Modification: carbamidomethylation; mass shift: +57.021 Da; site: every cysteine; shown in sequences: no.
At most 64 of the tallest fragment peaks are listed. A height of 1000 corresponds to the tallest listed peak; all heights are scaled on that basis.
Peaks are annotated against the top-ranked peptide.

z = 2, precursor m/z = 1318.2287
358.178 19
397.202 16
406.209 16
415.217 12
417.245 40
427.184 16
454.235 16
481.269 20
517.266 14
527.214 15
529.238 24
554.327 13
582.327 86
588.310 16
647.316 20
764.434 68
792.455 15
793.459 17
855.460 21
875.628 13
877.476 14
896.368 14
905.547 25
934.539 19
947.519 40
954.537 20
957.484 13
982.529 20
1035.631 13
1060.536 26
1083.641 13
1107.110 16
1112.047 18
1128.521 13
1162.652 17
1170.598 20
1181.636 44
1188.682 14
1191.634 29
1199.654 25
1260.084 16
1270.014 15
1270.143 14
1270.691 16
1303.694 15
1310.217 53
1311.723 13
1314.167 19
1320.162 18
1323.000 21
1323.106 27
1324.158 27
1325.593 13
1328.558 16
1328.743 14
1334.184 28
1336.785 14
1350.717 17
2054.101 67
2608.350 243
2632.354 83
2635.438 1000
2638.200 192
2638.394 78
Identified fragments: 417.245 is y3 | 764.434 is y6 | 934.539 is y8 | 2054.101 is y19 | 481.269 is b6 | 582.327 is b7 | 792.455 is b9 | 905.547 is b10 | 1181.636 is y23-H2O^2 | 1311.723 is b14-H2O | 554.327 is a7 | 2635.438 is precursor
Peptide: AALPAGTPLIQQPAATAEGLALYLER [90%]
Modifications: none
Elemental formula: C119H195N31O36
Monoisotopic mass: 2634.4381 Da
Error: +1.8 ppm
Matched intensity: 48%
Bond coverage: 7 of 25
Protein: Glutamate racemase (murI, A0A0H3CCL4)
Location: 217-242
Observed mass: 2634.443 Da
Order taken from the database: A1-G6, P8-L9, Q11-E18, G19-L20, A21-Y23, L24-R26

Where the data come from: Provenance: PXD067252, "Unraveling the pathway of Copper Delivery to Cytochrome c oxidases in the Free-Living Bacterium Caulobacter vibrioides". Species of origin: Caulobacter vibrioides NA1000. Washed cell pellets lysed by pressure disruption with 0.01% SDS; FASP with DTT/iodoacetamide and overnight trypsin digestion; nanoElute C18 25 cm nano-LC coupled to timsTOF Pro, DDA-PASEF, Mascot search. Conditions of this sample: strain: NA1000; material: whole cells. The protein sample was treated with trypsin for digestion. Instrument used: timsTOF Pro.